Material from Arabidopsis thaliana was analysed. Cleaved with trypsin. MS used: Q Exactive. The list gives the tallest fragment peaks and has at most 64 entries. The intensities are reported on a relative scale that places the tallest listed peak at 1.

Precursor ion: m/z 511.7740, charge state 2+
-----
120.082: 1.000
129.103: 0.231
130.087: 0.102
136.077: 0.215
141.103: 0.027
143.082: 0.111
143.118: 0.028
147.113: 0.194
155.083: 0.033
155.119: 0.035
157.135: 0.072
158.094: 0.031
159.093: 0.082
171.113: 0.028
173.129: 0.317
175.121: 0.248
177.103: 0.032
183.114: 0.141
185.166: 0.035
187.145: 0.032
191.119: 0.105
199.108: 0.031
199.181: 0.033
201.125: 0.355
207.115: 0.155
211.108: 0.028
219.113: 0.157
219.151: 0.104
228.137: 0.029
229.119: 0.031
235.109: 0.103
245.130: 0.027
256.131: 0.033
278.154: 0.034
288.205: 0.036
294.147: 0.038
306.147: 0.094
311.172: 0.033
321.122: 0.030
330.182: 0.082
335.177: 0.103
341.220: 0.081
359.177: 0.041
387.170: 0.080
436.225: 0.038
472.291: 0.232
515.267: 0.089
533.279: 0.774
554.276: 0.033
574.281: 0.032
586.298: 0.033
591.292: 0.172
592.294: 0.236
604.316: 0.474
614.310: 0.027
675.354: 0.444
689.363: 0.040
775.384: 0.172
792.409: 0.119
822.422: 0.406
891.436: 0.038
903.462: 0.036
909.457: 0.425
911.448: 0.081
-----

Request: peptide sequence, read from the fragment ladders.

From precursor m/z 511.7740 and charge 2+, the neutral mass comes to 1021.533 Da.

y ions read from the C-terminal end; the starting point is water plus a proton (19.018):
y1 147.113: +128.095 = K
y2 278.154: +131.041 = M
y3 335.177: +57.023 = G
y4 436.225: +101.048 = T
y5 533.279: +97.054 = P
y6 604.316: +71.037 = A
y7 675.354: +71.038 = A
y8 822.422: +147.068 = F
y9 909.457: +87.035 = S
Last y ion to MH+: 113.08 = L/I

The peptide in the match is ISFAAPTGMK, at 1021.527 Da by calculation. The masses do not tell L from I, so that choice is not read from the ladders.

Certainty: very strong
Peaks accounted for:
120.08  imm F
533.28  y(5)
604.32  y(6)
675.35  y(7)
909.46  y(9)
822.42  y(8)
201.13  b(2)
173.13  a(2)
129.10  y(1)-18
147.11  y(1)
219.11  FA internal
207.12  SF-28 internal
183.11  b(2)-18
143.08  AA internal
191.12  FA-28 internal
235.11  SF internal
335.18  y(3)
130.09  y(1)-17
306.15  SFA internal
515.27  y(5)-18
330.18  b(3)-18
387.17  PTGM internal
294.15  y(6)-17^2+
436.23  y(4)
278.15  y(2)
256.13  PTG internal
199.11  PT internal
171.11  PT-28 internal